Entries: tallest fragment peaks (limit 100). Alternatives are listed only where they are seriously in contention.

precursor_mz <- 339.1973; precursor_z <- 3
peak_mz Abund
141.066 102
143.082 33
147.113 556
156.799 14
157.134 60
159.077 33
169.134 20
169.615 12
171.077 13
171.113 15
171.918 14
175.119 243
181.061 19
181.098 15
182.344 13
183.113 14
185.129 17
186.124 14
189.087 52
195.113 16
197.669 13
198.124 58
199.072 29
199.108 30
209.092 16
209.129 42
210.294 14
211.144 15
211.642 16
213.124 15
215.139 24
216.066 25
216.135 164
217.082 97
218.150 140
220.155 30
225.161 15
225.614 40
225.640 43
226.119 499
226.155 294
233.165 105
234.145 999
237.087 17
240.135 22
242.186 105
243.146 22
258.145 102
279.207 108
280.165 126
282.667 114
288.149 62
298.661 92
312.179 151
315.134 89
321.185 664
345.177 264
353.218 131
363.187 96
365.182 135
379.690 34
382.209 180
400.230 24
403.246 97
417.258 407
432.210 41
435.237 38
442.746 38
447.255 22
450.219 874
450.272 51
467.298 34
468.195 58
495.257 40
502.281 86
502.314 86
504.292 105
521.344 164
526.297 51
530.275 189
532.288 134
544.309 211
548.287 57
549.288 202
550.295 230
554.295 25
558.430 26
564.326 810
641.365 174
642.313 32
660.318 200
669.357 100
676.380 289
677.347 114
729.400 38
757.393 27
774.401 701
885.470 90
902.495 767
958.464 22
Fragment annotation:
y(1) 147.113
internal SE-CO 189.087
internal PQ-CO 198.124
internal SE-H2O 199.072
y(2)-H2O 216.135
internal SE 217.082
b(2)-NH3 225.161
y(4)²⁺ 225.614
b(4)-NH3²⁺ 225.640
internal PQ 226.119
internal KP 226.155
y(2) 234.145
b(2) 242.186
y(3)-H2O 345.177
y(3) 363.187
y(4)-H2O 432.210
b(8)²⁺ 435.237
y(8)-H2O²⁺ 442.746
y(4) 450.219
b(4)-NH3 450.272
b(4) 467.298
y(5) 549.288
y(6)-NH3 660.318
y(6) 677.347
y(7) 774.401
y(8)-NH3 885.470
y(8) 902.495
Ranking:
1. LKPQVSESK - very strong, 99%
PTMs: none; Precursor mass error: -0.9 ppm; Cleavages seen: 8 of 8; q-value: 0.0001; Taxon: Mus musculus; Observed mass: 1014.570 Da; Stretches of unproven order: none

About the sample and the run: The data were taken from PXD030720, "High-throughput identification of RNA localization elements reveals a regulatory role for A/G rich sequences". Organism of origin: Mus musculus. Sample details: material: RNA pull-down eluate from differentiated neuronal cell lysate; extract: desthiobiotinylated RNA affinity purification. Cleavage enzyme: trypsin. Instrument = Q Exactive HF. These are deconvoluted peaks, so an ion of higher charge, the precursor included, can appear at its 1+ m/z.